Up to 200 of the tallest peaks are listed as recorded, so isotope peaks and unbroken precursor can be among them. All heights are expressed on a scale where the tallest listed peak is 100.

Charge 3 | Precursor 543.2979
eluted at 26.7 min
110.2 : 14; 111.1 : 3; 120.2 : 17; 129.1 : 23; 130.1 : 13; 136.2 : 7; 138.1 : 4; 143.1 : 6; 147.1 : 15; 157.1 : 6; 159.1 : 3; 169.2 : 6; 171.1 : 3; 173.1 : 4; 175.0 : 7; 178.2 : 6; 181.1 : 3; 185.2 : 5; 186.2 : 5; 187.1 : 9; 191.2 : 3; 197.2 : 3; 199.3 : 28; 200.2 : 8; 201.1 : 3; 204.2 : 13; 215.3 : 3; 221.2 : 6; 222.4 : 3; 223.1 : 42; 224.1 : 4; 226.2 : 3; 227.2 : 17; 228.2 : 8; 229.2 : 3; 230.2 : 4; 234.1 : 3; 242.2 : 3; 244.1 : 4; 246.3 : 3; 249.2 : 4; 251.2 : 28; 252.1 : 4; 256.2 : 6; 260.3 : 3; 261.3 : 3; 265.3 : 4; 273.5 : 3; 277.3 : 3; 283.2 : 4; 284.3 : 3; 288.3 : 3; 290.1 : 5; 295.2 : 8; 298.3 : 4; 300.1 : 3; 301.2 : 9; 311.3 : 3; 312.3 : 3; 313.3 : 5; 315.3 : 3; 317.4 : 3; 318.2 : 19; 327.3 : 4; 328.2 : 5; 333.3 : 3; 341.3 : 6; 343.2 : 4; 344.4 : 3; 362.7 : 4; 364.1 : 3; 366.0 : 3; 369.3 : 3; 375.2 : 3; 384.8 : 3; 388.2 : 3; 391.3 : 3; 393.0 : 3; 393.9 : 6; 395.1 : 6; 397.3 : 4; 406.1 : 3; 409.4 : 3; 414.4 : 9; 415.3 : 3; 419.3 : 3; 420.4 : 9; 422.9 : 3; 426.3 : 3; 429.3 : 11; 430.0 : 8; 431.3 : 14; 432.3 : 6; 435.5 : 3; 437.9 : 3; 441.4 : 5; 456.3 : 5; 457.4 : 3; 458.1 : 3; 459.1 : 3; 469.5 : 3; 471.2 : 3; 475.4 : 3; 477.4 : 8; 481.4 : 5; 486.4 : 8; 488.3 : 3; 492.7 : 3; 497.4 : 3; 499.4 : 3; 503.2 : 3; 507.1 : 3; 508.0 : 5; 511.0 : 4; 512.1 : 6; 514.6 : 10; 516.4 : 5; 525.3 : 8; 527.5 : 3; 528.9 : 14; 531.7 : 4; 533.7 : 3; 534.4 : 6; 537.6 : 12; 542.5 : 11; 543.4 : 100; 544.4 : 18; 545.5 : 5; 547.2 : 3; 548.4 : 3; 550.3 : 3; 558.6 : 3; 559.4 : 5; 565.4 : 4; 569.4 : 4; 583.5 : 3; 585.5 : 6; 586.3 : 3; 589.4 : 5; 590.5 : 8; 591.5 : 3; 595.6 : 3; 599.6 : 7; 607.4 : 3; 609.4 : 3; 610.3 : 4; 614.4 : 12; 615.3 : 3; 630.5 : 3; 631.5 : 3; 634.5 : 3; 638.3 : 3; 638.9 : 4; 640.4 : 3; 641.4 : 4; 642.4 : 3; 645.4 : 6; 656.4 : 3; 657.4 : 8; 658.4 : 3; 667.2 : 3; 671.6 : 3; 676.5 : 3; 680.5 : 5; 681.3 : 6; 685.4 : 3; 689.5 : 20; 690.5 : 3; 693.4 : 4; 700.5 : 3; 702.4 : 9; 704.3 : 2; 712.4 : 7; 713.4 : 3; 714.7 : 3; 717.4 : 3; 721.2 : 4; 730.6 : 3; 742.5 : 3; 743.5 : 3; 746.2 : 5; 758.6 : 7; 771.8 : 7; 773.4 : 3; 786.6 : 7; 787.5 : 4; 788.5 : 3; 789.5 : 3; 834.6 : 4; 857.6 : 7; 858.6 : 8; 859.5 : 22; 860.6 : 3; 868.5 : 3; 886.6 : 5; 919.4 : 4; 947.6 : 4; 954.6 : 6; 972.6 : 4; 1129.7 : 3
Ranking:
- HITFDKDNIIINGK (prob. 99%)
Mods: none
Formula: C73H118N20O22
Mass error: -0.7 ppm
From protein: Glyceraldehyde-3-phosphate dehydrogenase (gapA, P57384)
Stretches of unproven order: none
Ions assigned:
- y1, 147.1
- y2, 204.2
- y3, 318.2
- y4, 431.3
- y6, 657.4
- y8, 886.6
- y9 2+, 508.0
- y10, 1129.7
- y10 2+, 565.4
- y11 2+, 638.9
- y12 2+, 689.5
- y13 2+, 746.2
- b2, 251.2
- b5, 614.4
- b6, 742.5
- b7 2+, 429.3
- b8 2+, 486.4
- b10 2+, 599.6
- y1-H2O, 129.1
- y2-H2O, 186.2
- y2-NH3, 187.1
- y3-NH3, 301.2
- a2, 223.1
- b7-H2O 2+ or y11-H2O 3+, 420.4
- immonium H, 110.2
- immonium F, 120.2
- b5 iso1, 615.3
- y6 iso1, 658.4

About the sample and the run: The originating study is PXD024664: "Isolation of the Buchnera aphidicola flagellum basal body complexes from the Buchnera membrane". Taxonomy: Buchnera aphidicola str. APS (Acyrthosiphon pisum). Conditions of this sample: strain: APS (symbiont of Acyrthosiphon pisum); material: Buchnera cells isolated from pea aphids; host: Acyrthosiphon pisum line LSR1, 4th instar. The peptides come from proteins digested with trypsin. MS used: Orbitrap Fusion. Fragment masses are of low resolution, good to about 0.5 m/z.